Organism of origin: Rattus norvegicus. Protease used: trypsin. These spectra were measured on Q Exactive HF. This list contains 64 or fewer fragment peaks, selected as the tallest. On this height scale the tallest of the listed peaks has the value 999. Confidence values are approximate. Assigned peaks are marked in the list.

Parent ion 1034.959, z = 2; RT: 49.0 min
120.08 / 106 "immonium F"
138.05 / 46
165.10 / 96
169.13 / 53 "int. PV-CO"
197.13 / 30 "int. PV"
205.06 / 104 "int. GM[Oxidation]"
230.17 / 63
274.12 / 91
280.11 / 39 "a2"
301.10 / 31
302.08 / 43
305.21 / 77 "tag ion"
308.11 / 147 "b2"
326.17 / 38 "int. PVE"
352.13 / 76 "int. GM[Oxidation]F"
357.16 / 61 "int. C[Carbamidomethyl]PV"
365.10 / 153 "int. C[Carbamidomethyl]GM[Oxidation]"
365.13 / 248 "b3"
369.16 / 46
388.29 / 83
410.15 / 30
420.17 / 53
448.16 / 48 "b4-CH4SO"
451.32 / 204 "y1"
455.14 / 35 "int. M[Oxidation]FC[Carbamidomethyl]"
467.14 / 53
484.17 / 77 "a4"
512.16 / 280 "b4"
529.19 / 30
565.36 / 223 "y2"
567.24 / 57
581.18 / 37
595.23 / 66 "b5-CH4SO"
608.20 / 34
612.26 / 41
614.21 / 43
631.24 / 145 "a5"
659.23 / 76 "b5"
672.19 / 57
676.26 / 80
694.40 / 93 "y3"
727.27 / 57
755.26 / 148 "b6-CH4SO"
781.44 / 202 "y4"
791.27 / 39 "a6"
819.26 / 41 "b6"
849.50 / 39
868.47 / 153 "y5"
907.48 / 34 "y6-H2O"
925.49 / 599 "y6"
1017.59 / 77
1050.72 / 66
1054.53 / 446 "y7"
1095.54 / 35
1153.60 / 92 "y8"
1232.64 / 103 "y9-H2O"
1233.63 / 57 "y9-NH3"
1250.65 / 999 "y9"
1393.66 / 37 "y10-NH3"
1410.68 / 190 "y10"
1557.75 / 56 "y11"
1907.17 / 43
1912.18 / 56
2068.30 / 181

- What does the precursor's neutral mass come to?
  2067.903 Da, from (m/z − 1.00728) × 2.

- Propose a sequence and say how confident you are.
  * FC[Carbamidomethyl]GM[Oxidation]FC[Carbamidomethyl]PVEGSSENK[TMTpro]	almost certain, 99%

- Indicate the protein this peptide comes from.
  Dihydropyrimidinase-related protein 2 (Dpysl2, A0A8I6ANE0), residues 34 to 48.

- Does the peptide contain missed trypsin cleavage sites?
  Zero missed sites.

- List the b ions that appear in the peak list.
  b2, b3, b4, b5 and b6.